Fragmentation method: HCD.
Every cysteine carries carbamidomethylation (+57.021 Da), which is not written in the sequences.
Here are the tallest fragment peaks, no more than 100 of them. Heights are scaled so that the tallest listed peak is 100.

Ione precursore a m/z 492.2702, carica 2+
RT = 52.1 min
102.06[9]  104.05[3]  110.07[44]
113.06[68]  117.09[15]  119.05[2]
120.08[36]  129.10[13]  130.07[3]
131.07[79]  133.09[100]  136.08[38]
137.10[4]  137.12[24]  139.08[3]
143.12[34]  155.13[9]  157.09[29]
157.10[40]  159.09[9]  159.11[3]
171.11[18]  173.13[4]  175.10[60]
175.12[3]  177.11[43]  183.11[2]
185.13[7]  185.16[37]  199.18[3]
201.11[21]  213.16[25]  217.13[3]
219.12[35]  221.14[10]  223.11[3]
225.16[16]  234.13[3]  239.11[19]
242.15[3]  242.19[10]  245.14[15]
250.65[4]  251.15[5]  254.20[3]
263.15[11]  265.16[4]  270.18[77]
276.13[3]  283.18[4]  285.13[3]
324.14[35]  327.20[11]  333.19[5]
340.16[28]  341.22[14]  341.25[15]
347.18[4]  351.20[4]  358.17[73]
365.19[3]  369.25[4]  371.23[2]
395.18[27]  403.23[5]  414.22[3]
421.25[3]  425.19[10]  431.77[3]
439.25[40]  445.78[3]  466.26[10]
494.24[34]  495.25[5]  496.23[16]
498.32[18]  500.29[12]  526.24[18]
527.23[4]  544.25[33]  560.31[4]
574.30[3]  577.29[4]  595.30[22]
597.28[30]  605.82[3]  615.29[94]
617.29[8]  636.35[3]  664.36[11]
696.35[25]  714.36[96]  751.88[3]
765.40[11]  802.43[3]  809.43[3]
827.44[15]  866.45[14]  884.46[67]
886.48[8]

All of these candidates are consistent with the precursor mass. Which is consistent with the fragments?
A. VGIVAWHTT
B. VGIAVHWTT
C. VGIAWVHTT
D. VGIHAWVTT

VGIVAWHTT, labeled A. b and y ions matched to peaks: 10 for A, 8 for B, 8 for C and 8 for D.

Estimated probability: 99%
Fragment assignments: y6 714.36; y5 615.29; b3 270.18; y3 358.17; y8 884.46; immonium H 110.07; b2 157.10; y4 544.25; y5-H2O 597.28; y3-H2O 340.16; internal AWH 395.18; y6-H2O 696.35; y4-H2O 526.24; internal AWHT 496.23; y7 827.44; a4 341.25; internal GIVA 341.22; y8-H2O 866.45; a2 129.10; a3 242.19; internal WHT 425.19; y1-H2O 102.06; immonium W 159.09; b4 369.25; y7-H2O 809.43; y7^2 414.22